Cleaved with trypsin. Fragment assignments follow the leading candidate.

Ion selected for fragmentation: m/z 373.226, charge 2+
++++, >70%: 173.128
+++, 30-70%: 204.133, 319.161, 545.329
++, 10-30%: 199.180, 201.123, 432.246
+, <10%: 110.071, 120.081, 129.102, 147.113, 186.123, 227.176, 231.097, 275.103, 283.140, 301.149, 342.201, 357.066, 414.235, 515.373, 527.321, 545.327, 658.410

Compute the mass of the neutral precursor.
744.437 Da [(m/z − 1.00728) × 2].

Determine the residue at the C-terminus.
K = lysine.

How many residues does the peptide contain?
Its length is 7 residues.

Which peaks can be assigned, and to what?
m/z 129.102: y1-H2O
m/z 147.113: y1
m/z 173.128: a2
m/z 186.123: y2-H2O
m/z 199.180: int LI-CO
m/z 201.123: b2
m/z 204.133: y2
m/z 227.176: int LI
m/z 301.149: y3-H2O
m/z 319.161: y3
m/z 342.201: int IID
m/z 414.235: y4-H2O
m/z 432.246: y4
m/z 527.321: y5-H2O
m/z 545.329: y5
m/z 658.410: y6

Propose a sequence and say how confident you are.
SLIIDGK 99%

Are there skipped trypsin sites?
None were missed.